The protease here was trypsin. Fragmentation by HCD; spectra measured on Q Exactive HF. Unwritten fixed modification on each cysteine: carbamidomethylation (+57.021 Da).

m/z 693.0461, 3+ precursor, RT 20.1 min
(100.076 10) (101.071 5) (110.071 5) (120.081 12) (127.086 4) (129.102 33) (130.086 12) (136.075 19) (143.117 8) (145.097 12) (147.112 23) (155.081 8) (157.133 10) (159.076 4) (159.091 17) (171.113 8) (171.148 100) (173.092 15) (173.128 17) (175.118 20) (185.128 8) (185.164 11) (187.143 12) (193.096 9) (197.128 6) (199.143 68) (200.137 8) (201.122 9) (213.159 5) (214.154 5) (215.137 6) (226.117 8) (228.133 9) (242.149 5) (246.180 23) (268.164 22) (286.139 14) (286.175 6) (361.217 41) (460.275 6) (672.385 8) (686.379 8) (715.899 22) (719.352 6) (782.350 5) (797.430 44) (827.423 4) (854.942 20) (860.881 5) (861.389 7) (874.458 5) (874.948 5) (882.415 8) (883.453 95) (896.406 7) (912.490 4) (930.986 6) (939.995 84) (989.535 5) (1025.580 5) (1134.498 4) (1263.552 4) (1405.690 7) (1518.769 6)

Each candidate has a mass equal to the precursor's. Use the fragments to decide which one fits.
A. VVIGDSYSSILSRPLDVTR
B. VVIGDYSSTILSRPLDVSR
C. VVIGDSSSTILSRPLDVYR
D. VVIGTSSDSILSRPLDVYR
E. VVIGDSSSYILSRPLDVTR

B fits best.

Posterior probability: 99%
Peak labels: a2+ = 171.148, y16++ = 883.453, y17++ = 939.995, b2+ = 199.143, y14++ = 797.430, y3+ = 361.217, y13++ = 715.899, y1+ = 175.118, y15++ = 854.942, imm Y = 136.075, int(LS-CO) = 173.128, int(IGD) = 286.139, int(TI-CO) = 187.143, int(VI-CO) = 185.164, int(LS) = 201.122, y6+ = 686.379, int(IG-CO) = 143.117, y12++ = 672.385, int(IG) = 171.113, y17-H2O++ = 930.986, int(TI-H2O) = 197.128, int(TI) = 215.137, y18++ = 989.535, int(VI) = 213.159, y16-NH3++ = 874.948, y8-NH3+ = 912.490